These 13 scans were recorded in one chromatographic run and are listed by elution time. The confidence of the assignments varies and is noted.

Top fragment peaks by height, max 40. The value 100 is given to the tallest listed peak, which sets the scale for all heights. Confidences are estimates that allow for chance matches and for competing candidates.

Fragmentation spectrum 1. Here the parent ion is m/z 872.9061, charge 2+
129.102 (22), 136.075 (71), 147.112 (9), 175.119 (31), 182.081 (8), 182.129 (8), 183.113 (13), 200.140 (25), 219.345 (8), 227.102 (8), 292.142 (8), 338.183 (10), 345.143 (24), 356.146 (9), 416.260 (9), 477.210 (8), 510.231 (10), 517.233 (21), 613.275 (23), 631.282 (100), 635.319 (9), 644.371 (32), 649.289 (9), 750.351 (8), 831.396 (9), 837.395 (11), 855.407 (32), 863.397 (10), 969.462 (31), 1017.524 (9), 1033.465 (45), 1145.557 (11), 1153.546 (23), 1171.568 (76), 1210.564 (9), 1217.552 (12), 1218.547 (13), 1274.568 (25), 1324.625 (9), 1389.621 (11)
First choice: QVQNGPSPEEM(+15.99)DIQR isolated at M+1
Assignment confidence: more likely than not, 80%
Could also be: other [less likely, 20%]
Annotation: 175.119 [y1]; 200.140 [a2]; 338.183 [b3-H2O]; 356.146 [PEE internal]; 416.260 [y3]; 510.231 [b5-NH3]; 517.233 [y8^2]; 863.397 [p-H2O^2]; 969.462 [y8-CH4SO]; 1033.465 [y8]; 1153.546 [y10-CH4SO]; 1210.564 [y11-CH4SO]; 1217.552 [y10]; 1218.547 [y10 13C]; 1274.568 [y11]

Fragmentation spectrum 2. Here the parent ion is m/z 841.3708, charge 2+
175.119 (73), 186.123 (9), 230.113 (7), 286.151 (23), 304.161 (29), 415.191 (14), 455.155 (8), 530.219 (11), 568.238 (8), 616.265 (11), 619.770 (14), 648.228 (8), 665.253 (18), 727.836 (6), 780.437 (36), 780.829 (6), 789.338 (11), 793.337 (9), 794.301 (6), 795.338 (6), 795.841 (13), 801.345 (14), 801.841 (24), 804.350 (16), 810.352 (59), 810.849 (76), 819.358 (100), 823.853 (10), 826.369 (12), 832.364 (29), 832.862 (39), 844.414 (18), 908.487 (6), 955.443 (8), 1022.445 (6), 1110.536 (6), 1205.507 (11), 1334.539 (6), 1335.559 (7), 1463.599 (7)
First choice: NVTELNEPLSNEER + a calcium ion in place of two protons (+37.947 Da) (site open)
Assignment confidence: about even, 40%
Could also be: other [about even, 60%]
Annotation: 175.119 [y1]; 186.123 [a2]; 286.151 [y2-H2O]; 304.161 [y2]; 415.191 [y3-H2O]; 530.219 [y4-NH3]; 616.265 [y5-H2O]; 832.364 [p-H2O^2]; 832.862 [p-NH3^2]; 844.414 [y7]; 955.443 [y8-H2O]

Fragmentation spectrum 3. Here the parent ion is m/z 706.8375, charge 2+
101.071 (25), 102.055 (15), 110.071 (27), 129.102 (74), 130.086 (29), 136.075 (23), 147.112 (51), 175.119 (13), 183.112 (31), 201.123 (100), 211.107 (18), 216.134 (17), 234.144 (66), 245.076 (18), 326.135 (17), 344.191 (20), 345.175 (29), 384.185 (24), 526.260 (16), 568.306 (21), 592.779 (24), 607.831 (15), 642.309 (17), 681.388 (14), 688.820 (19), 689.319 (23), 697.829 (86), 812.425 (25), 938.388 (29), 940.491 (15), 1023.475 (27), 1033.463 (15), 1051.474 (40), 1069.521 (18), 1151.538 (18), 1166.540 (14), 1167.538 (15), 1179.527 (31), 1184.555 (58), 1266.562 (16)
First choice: not identified

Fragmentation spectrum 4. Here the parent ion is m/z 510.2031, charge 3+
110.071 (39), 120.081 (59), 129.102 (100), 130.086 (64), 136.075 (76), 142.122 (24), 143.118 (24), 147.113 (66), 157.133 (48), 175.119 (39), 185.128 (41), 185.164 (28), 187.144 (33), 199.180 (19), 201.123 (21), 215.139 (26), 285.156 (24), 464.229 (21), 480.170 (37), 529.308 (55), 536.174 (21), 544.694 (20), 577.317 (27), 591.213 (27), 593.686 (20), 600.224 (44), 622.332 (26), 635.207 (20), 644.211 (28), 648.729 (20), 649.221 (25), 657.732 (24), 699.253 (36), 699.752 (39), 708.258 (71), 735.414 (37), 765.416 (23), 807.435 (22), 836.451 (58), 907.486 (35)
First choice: LTDSQNFDEYMK with a calcium ion in place of two protons (+37.947 Da) (unlocalised)
Assignment confidence: about even, 40%
Could also be: other [about even, 60%]
Annotation: 120.081 [F immonium]; 129.102 [y1-H2O]; 130.086 [y1-NH3]; 136.075 [Y immonium]; 147.113 [y1]; 187.144 [a2]; 215.139 [b2]; 591.213 [y9-H2O^2]; 600.224 [y9^2]; 648.729 [y10-H2O^2]; 649.221 [y10-NH3^2]; 657.732 [y10^2]; 699.253 [y11-H2O^2]; 699.752 [y11-NH3^2]; 708.258 [y11^2]

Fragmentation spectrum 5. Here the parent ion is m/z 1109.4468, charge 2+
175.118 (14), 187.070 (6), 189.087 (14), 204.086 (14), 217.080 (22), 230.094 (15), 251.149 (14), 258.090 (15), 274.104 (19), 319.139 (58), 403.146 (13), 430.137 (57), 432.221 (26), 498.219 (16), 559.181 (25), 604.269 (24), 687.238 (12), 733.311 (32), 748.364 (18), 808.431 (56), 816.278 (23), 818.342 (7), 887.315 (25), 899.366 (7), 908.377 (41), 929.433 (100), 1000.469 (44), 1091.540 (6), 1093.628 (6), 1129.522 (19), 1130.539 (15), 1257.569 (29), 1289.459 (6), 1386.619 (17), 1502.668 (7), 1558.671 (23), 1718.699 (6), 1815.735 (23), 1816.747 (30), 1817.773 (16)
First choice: SEGEPC(+57.02)GDEGAEAPVEGDIHY
Assignment confidence: almost certain, 99%
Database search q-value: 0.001
Organism: Mus musculus
Cleavage: one end was not made by the enzyme
Annotation: 187.070 [EG internal]; 189.087 [a2]; 217.080 [b2]; 230.094 [PC(+57.02)-CO internal]; 251.149 [IH internal]; 258.090 [PC(+57.02) internal]; 274.104 [b3]; 319.139 [y2]; 403.146 [b4]; 430.137 [PC(+57.02)GD internal]; 432.221 [y3]; 498.219 [PVEGD internal]; 559.181 [PC(+57.02)GDE internal]; 604.269 [y5]; 733.311 [y6]; 899.366 [y17-H2O^2]; 908.377 [y17^2]; 929.433 [y8]; 1000.469 [y9]; 1129.522 [y10]; 1257.569 [y12]; 1289.459 [b13]; 1386.619 [y13]; 1558.671 [y15]; 1718.699 [y16]; 1815.735 [y17]; 1816.747 [y17 13C]

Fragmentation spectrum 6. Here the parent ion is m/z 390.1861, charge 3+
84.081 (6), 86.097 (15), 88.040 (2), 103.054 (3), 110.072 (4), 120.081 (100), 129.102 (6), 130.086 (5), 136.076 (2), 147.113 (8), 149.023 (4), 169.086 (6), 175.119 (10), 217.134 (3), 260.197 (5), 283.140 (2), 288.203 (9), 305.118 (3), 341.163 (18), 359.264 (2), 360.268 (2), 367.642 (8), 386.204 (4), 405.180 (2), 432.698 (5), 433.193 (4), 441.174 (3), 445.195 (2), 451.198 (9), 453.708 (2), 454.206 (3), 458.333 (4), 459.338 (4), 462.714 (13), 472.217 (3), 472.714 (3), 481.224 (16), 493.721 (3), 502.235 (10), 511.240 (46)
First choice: FPGQLNADLR, carrying a calcium ion in place of two protons (+37.947 Da) at an undetermined site
Assignment confidence: highly likely, 90%
Annotation: 86.097 [L/I immonium]; 120.081 [F immonium]; 175.119 [y1]; 217.134 [a2]; 283.140 [PGQ internal]; 288.203 [y2]; 305.118 [y5-NH3^2]; 341.163 [y9^3]; 441.174 [y3]; 453.708 [y8-H2O^2]; 454.206 [y8-NH3^2]; 462.714 [y8^2]; 502.235 [y9-H2O^2]; 511.240 [y9^2]

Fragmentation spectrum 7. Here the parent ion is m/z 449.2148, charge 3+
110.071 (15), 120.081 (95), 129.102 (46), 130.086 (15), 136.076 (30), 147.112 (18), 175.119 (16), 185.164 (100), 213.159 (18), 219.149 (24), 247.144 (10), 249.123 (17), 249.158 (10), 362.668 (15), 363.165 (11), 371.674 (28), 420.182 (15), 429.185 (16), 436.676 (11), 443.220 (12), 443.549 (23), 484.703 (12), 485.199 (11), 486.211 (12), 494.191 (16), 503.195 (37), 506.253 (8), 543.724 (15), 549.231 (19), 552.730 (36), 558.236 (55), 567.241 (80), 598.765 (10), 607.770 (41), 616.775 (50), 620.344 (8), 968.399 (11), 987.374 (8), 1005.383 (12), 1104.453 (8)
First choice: IVFEDGNISVSK with a calcium ion in place of two protons (+37.947 Da); the site is not settled
Assignment confidence: about even, 40%
Could also be: other [about even, 60%]
Annotation: 120.081 [F immonium]; 129.102 [y1-H2O]; 130.086 [y1-NH3]; 147.112 [y1]; 185.164 [a2]; 213.159 [b2]; 219.149 [VF-CO internal]; 247.144 [VF internal]; 420.182 [y8-H2O^2]; 429.185 [y8^2]; 484.703 [y9-H2O^2]; 485.199 [y9-NH3^2]; 558.236 [y10-H2O^2]; 567.241 [y10^2]; 607.770 [y11-H2O^2]; 616.775 [y11^2]; 968.399 [y9-H2O]

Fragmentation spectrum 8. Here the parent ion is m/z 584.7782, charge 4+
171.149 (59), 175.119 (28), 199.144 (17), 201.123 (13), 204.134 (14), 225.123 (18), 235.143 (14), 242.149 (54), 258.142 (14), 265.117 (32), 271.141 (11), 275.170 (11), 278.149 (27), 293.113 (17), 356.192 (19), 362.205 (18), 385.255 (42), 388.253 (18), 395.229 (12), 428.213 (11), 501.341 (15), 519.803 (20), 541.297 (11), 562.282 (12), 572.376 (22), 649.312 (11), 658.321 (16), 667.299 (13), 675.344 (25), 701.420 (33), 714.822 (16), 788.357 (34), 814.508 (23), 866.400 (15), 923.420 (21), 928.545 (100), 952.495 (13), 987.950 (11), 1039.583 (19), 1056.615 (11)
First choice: VVYENGVFM(+15.99)CAEGTGKFCPLR
Assignment confidence: highly likely, 90%
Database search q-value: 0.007
Organism: Mus musculus
Annotation: 171.149 [a2]; 175.119 [y1]; 199.144 [b2]; 271.141 [NGV internal]; 362.205 [b3]; 385.255 [y3]; 714.822 [y13^2]; 788.357 [y14^2]; 866.400 [y16^2]; 923.420 [y17^2]; 987.950 [y18^2]

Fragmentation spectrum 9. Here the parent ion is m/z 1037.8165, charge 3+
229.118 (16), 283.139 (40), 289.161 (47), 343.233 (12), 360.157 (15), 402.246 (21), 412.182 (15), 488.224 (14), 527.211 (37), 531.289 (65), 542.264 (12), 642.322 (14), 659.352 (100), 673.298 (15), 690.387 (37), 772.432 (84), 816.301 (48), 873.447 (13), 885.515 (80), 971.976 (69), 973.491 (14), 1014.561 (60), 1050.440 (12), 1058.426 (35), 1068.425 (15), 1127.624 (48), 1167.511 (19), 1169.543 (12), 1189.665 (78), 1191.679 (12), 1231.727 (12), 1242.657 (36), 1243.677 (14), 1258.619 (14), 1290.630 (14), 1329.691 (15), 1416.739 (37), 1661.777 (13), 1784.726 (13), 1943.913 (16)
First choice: VMSEM(+15.99)LTEMVPGQEDSSDLELLQELNR isolated at M+2
Assignment confidence: about even, 40%
Could also be: VMSEMLTEM(+15.99)VPGQEDSSDLELLQELNR isolated at M+2 [less likely, 30%]; VM(+15.99)SEMLTEMVPGQEDSSDLELLQELNR isolated at M+2 [less likely, 25%]
Organism: Mus musculus
Annotation (first sequence): 229.118 [DL internal]; 283.139 [PGQ internal]; 289.161 [y2]; 360.157 [EMV internal]; 402.246 [y3]; 412.182 [PGQE internal]; 527.211 [PGQED internal]; 531.289 [y4]; 642.322 [y5-NH3]; 659.352 [y5]; 772.432 [y6]; 885.515 [y7]; 971.976 [y17^2]; 1014.561 [y8]; 1050.440 [b9-H2O]; 1068.425 [b9]; 1127.624 [y9]; 1167.511 [b10]; 1242.657 [y10]; 1258.619 [y22^2]; 1329.691 [y11]; 1416.739 [y12]

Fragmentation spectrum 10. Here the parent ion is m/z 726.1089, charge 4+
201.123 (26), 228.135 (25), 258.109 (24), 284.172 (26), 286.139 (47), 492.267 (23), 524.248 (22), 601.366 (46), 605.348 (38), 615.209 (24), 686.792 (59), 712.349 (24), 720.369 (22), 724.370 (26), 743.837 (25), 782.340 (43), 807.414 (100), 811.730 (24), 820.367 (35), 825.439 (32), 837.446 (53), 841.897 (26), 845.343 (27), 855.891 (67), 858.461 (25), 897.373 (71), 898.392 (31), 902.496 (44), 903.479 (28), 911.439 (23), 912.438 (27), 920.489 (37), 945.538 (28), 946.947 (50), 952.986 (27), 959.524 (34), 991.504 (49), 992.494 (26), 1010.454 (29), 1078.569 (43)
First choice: VADALANAAGHLDDLPGALSALSDLHAHK plus a calcium ion in place of two protons (+37.947 Da), site not determined
Assignment confidence: about even, 40%
Could also be: other [about even, 60%]
Annotation: 201.123 [LS internal]; 258.109 [ADA internal]; 284.172 [y2]; 286.139 [b3]; 492.267 [y4]; 605.348 [y5]; 686.792 [b14^2]; 720.369 [y6]; 807.414 [y7]; 820.367 [b17^2]; 841.897 [y16^2]; 855.891 [b18^2]; 902.496 [y8-H2O]; 903.479 [y8-NH3]; 912.438 [b19^2]; 920.489 [y8]; 946.947 [b20-H2O^2]; 991.504 [b11]; 1078.569 [y10]

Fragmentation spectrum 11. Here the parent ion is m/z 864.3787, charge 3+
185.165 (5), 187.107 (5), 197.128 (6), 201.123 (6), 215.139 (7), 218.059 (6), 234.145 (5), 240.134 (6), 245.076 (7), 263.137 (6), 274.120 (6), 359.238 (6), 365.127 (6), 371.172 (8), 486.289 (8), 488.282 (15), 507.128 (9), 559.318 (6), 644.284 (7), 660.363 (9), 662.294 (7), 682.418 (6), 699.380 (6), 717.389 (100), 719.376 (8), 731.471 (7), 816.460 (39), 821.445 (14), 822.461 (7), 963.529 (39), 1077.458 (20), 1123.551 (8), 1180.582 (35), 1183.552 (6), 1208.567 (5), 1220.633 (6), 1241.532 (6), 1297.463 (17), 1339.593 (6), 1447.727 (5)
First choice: C(+57.02)FGPSIC(+57.02)C(+57.02)ADELGC(+57.02)FVGTAEALR isolated at M+1
Assignment confidence: almost certain, 99%
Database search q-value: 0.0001
Annotation: 201.123 [SI internal]; 218.059 [GC(+57.02) internal]; 245.076 [DE internal]; 274.120 [IC(+57.02) internal]; 359.238 [y3]; 365.127 [b3]; 488.282 [y4]; 507.128 [C(+57.02)C(+57.02)AD internal]; 559.318 [y5]; 644.284 [b6-H2O]; 660.363 [y6]; 662.294 [b6]; 699.380 [y7-H2O]; 717.389 [y7]; 816.460 [y8]; 963.529 [y9]; 1123.551 [y10]; 1180.582 [y11]; 1297.463 [b11]

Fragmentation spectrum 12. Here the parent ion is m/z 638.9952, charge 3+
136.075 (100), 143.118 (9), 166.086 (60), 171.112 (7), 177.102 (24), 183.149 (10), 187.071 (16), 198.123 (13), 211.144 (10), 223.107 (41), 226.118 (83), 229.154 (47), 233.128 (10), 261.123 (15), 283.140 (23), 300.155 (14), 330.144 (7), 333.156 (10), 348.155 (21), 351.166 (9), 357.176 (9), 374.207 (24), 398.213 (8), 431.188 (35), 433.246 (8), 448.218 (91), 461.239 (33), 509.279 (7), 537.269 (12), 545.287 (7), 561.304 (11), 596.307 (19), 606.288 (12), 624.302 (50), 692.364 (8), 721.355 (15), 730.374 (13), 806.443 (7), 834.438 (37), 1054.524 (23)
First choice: FASAAKEGATKFGSQASQK isolated at M+1
Assignment confidence: about even, 45%
Could also be: other [about even, 55%]
Annotation: 433.246 [y4]; 448.218 [b5]; 561.304 [y5]; 596.307 [b12-H2O^2]

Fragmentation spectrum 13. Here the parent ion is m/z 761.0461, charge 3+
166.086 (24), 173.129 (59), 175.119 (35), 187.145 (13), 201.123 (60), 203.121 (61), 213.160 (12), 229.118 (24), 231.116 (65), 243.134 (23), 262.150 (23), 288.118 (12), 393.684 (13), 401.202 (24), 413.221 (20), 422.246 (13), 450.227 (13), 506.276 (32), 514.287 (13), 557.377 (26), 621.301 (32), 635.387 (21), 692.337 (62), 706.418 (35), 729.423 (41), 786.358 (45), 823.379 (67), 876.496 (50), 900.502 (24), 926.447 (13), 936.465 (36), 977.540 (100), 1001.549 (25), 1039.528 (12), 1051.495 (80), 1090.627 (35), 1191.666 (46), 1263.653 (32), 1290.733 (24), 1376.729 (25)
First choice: QEDVSVQLEALDIM(+15.99)ADMLSR isolated at M+2
Assignment confidence: highly likely, 85%
Could also be: other [less likely, 15%]
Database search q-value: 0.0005
Organism: Mus musculus
Annotation: 175.119 [y1]; 262.150 [y2]; 506.276 [y4]; 621.301 [y5]; 692.337 [y6]; 786.358 [b7]

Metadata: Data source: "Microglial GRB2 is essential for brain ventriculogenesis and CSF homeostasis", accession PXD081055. The sample originates from Mus musculus. The study asks how loss of the adaptor protein GRB2 in microglia affects brain development and cerebrospinal fluid homeostasis. Whole brains from control (Grb2 fl/fl) mice and hydrocephalic mice with microglia-specific Grb2 deletion (Cx3cr1-Cre Grb2 fl/fl) were compared by label-free proteomics. Sample conditions: material: whole brain; genotype: microglia-specific Grb2 knockout (Cx3cr1-Cre Grb2 fl/fl); health: hydrocephalus. Digestion: trypsin. Setup: Q Exactive Plus, HCD.